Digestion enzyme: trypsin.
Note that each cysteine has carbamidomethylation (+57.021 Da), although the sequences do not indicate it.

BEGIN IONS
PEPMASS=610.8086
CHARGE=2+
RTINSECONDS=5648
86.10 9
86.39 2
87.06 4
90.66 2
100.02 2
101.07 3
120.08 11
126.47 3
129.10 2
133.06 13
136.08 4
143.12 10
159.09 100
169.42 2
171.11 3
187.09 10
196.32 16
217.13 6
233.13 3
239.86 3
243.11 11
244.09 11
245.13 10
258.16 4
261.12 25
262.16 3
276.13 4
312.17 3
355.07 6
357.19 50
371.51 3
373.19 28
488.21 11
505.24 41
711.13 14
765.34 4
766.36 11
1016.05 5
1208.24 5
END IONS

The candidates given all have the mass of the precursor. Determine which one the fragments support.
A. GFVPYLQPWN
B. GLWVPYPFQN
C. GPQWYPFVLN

Answer: B

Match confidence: 0.99
Explained peaks:
ion	m/z
y1+	133.06
y2+	261.12
y4+	505.24
b2+	171.11
b3+	357.19
y2-H2O+	243.11
y2-NH3+	244.09
y4-NH3+	488.21
a2+	143.12
int. PF-CO	217.13
int. PF	245.13
int. FQ	276.13
int. PFQ	373.19
immonium L/I	86.10
immonium N	87.06
immonium Q	101.07
immonium F	120.08
immonium Y	136.08
immonium W	159.09